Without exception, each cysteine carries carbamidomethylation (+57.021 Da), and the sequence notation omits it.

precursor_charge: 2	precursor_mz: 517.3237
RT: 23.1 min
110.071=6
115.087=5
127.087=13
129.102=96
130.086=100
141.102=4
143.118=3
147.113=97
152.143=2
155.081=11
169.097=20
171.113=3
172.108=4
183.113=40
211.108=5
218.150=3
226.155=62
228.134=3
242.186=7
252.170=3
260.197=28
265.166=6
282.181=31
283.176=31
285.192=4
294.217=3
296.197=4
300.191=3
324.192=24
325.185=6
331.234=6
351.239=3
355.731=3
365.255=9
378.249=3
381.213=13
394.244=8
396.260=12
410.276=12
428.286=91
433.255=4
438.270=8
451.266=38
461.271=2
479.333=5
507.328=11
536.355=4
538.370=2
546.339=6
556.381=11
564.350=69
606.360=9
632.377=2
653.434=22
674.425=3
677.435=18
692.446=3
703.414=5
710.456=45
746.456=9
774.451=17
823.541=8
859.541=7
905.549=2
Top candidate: (-17.03)-QVLGPKPALK
Est. probability: 99%
PTMs: cyclisation to pyroglutamate on the N-terminus
Molecular formula: C49H84N12O12
Matched intensity: 78%
Backbone bonds with an ion: 8 of 9
Protein's organism: Homo sapiens
Order taken from the database: Q1-V2
Fragment annotation: y1-NH3 = 130.086, y1 = 147.113, y1-H2O = 129.102, y4 = 428.286, int. PK = 226.155, y7 = 710.456, a2 = 183.113, int. GPK = 283.176, int. PAL = 282.181, y2 = 260.197, b3 = 324.192, y6 = 653.434, int. PA = 169.097, b8 = 774.451, int. GP-CO = 127.087, b4 = 381.213, int. LGPK = 396.260, y4-H2O = 410.276, int. PKPAL = 507.328, int. GP = 155.081, y5 = 556.381, a8 = 746.456, b6 = 606.360, int. PKPA = 394.244, y8 = 823.541, y2-H2O = 242.186, y3 = 331.234, b7 = 703.414, b2 = 211.108, a3 = 296.197, int. PA-CO = 141.102, y7^2+ = 355.731, int. LG = 171.113, int. LG-CO = 143.118

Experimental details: Organism: Homo sapiens. Recorded for this sample: clinical group: histologically normal; time: adult; material: monocytes; extract: basic reversed-phase peptide fractionation; method: basic reversed-phase fractionation, LTQ Orbitrap Velos; fraction: 10. Precursors were fragmented using HCD.